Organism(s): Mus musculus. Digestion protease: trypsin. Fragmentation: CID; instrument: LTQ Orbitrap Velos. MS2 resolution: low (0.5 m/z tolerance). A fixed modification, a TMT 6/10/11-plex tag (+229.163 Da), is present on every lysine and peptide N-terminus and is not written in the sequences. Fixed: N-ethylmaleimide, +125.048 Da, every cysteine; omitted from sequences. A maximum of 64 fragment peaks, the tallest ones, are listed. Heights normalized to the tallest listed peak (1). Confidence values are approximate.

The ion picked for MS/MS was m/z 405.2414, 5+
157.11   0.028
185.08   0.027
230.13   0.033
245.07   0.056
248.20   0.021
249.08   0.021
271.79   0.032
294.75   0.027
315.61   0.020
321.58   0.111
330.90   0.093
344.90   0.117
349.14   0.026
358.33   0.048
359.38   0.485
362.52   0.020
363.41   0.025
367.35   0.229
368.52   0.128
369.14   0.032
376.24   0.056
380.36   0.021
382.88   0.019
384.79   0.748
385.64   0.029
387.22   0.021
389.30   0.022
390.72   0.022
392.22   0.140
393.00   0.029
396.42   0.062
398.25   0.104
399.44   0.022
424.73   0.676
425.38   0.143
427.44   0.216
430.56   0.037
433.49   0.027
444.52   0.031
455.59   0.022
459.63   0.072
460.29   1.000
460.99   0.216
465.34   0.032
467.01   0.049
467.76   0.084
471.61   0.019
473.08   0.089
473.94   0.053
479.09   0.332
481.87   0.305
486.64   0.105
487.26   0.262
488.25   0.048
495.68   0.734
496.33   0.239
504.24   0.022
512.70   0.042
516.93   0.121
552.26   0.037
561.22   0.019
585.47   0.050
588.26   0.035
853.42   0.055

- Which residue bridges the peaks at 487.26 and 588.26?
  The step is 101.00; threonine (T) has residue mass 101.05 and matches it.

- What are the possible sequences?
  * QETHQHLADKK, confident

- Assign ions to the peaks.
  330.90 [b6+++]; 367.35 [y2++]; 376.24 [y1]; 392.22 [b8+++]; 424.73 [y3++ or b9-H2O+++]; 427.44 [b5++]; 460.29 [y4++]; 479.09 [y8+++]; 487.26 [b2]; 488.25 [b2 M+1]; 495.68 [b6++]; 516.93 [y5++]; 552.26 [b7++]; 585.47 [y6++]; 588.26 [b3]; 853.42 [b5]

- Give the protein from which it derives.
  Small ribosomal subunit protein uS5m (Mrps5, Q99N87), residues 358 to 368.

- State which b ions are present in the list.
  b2, b3, b5, b6, b7 and b8.

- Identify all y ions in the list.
  y1, y2, y4, y5, y6 and y8.